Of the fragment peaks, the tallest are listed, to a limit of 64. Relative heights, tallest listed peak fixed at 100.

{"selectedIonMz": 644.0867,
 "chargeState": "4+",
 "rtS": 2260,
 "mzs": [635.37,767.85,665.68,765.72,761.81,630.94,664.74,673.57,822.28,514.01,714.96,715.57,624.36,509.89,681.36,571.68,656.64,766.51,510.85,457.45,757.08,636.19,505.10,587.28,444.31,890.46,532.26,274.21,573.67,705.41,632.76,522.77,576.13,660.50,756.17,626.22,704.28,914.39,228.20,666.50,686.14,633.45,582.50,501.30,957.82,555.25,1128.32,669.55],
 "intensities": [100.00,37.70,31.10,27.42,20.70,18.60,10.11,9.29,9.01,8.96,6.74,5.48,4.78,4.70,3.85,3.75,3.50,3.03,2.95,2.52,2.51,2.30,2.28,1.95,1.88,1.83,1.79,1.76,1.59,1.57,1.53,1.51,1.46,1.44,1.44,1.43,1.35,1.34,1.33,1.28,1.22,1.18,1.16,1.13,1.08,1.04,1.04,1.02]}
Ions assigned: y9²⁺ 509.89 | y12²⁺ +TPI 665.68 | y13²⁺ +V 714.96 | y14²⁺ +T 765.72 | y15²⁺ +L 822.28 | y17³⁺ +NL 624.36 | y20³⁺ +PFW 767.85 | b12²⁺ 673.57 | y20-H2O³⁺ or y20-NH3³⁺ 761.81
Peptide candidates:
1. DGTPFWNLLTVTPIKDDQGNTIK, 0.99
Mods: none
Molecular formula: C116H181N29O37
Share of listed intensity explained: 42%
Observed mass: 2572.318 Da
Order taken from the database: D1-T3, P4-W6, N7-L8, P13-I14, K15-K23

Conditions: Organism of origin: Arabidopsis thaliana. Digested with trypsin. Acquisition: CID on LTQ Orbitrap. Low-resolution MS/MS; allow 0.5 m/z on fragment masses.